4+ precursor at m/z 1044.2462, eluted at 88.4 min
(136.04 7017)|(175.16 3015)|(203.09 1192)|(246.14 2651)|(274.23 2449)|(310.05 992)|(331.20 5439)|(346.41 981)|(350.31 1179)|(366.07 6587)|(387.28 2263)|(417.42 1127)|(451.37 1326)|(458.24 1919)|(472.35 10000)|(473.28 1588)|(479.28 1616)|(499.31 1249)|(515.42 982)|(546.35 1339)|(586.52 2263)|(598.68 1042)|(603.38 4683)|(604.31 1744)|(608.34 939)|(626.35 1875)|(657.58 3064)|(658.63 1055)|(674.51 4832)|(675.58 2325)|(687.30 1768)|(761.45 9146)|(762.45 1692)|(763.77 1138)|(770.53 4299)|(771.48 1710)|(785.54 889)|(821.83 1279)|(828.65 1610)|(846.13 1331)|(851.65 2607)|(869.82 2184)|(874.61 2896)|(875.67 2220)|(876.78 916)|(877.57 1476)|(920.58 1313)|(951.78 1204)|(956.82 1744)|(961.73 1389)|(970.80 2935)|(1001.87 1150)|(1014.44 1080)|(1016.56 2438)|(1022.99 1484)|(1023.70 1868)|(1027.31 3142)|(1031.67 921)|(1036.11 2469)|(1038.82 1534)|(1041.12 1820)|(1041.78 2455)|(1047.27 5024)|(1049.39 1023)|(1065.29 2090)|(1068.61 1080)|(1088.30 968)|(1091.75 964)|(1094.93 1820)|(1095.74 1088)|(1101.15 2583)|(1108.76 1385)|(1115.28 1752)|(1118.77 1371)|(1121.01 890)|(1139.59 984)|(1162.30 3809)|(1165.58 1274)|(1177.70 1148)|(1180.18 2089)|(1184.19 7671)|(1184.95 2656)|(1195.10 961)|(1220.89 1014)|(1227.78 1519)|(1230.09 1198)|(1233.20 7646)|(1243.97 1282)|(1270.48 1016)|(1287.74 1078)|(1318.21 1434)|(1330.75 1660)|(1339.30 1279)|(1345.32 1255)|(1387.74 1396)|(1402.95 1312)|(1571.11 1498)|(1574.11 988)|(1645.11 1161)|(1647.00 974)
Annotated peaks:
- 175.16: y1 +R
- 246.14: y2 +A
- 472.35: y4 +PE
- 603.38: y5 +M
- 674.51: y6 +A
- 761.45: y7 +S
- 874.61: y8 +L
- 1108.76: y10 +AY
- 203.09: b2 +SD
- 366.07: b3 +Y
- 479.28: b4 +L
- 626.35: b5 +F
- 770.53: b14++
- 951.78: b26+++
- 1101.15: b30+++
- 608.34: b5-H2O
- 136.04: imm(Y)
- 473.28: y4 isotope
- 604.31: y5 isotope
- 675.58: y6 isotope
- 762.45: y7 isotope
Call: SDYLFTSESVSEGHPDKVSDRISDTVVDAYLSAMPEAR
P(correct): 98%
Calculated mass: 4172.9484 Da | Error: +1.7 ppm | Share of listed intensity explained: 34% | Bond coverage: 14 of 37 | Protein: S-adenosylmethionine synthase (metK, A9W731) | Species: Methylorubrum extorquens | Precursor neutral mass: 4172.956 Da

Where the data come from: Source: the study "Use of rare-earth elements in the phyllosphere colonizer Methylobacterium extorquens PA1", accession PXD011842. Sample species: Methylorubrum extorquens PA1. Sample conditions: strain: PA1; material: bacterial cells. Cleaved with trypsin. Instrument = Orbitrap Fusion; fragmentation = HCD. The fragment scans are low resolution (about ±0.5 m/z).